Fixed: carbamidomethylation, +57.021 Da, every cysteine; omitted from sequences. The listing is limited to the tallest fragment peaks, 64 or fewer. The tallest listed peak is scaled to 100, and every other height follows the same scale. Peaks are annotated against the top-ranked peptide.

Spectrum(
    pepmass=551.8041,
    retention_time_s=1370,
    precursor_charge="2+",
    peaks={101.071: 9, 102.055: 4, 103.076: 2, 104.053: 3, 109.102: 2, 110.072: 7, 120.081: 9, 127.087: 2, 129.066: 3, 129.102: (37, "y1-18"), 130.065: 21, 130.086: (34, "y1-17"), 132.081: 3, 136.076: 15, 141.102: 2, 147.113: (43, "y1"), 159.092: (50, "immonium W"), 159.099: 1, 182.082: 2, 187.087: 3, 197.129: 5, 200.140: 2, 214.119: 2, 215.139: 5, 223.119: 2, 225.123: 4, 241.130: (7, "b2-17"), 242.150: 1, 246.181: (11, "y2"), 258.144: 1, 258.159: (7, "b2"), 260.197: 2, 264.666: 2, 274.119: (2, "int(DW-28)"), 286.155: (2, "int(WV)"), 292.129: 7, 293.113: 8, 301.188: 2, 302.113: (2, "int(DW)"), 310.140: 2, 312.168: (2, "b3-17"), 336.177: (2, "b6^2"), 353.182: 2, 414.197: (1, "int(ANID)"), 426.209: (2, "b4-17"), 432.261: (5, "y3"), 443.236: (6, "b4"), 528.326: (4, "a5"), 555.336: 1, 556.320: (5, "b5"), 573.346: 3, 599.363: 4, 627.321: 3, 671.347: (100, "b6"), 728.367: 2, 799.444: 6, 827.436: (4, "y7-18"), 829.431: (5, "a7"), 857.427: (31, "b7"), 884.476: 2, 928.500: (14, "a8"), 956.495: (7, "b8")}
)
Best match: TRANIDWVK
ID confidence: 99%
Alternatives: nothing close
Modifications: none
Theoretical neutral mass: 1101.5931 Da
Explained intensity: 71%
Cleavages seen: 6 of 8
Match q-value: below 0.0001
Species: Mus musculus
Order not shown by the fragments: T1-R2, A3-N4

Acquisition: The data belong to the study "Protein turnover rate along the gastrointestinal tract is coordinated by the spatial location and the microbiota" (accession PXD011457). The sample analysed here came from Mus musculus. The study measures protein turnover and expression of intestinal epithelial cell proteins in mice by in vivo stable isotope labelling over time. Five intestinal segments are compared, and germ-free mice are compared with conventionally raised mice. Recorded for this sample: fraction: SAX fraction pH 3. Proteolysis was carried out with trypsin. Fragmented using HCD.